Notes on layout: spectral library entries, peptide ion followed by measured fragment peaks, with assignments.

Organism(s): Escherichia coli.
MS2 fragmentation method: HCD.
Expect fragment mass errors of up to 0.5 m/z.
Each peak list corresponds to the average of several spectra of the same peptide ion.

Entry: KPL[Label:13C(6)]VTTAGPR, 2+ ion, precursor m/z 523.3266
mz 211.18; relInt 14
mz 212.19; relInt 2
mz 214.19; relInt 2
mz 215.18; relInt 4
mz 232.26; relInt 10
mz 255.18; relInt 2
mz 310.23; relInt 10
mz 311.28; relInt 1
mz 312.25; relInt 3; label y(3)-NH3+
mz 327.31; relInt 9; label b(3)-H2O+
mz 328.29; relInt 2
mz 329.25; relInt 4; label y(3)+
mz 331.30; relInt 2
mz 345.26; relInt 6; label b(3)+
mz 400.32; relInt 4; label y(4)+
mz 411.27; relInt 1
mz 416.36; relInt 1
mz 426.38; relInt 1
mz 427.37; relInt 1
mz 444.42; relInt 8; label b(4)+
mz 445.38; relInt 2; label b(4)+ isotope
mz 447.51; relInt 2
mz 456.50; relInt 42
mz 494.20; relInt 2
mz 501.36; relInt 9; label y(5)+
mz 502.41; relInt 2; label y(5)+ isotope
mz 505.71; relInt 3
mz 506.49; relInt 1
mz 514.59; relInt 60; label parent-H2O++
mz 515.37; relInt 10
mz 558.37; relInt 1
mz 602.35; relInt 38; label y(6)+
mz 603.35; relInt 10; label y(6)+ isotope
mz 701.50; relInt 47; label y(7)+
mz 702.48; relInt 17; label y(7)+ isotope
mz 717.54; relInt 1; label b(7)+
mz 774.51; relInt 1; label b(8)+
mz 814.55; relInt 48
mz 815.56; relInt 17
mz 867.53; relInt 1
mz 893.57; relInt 2
mz 894.57; relInt 2
mz 911.58; relInt 100
mz 912.56; relInt 49
mz 913.71; relInt 2
mz 940.56; relInt 1
Confidence: very high, 99%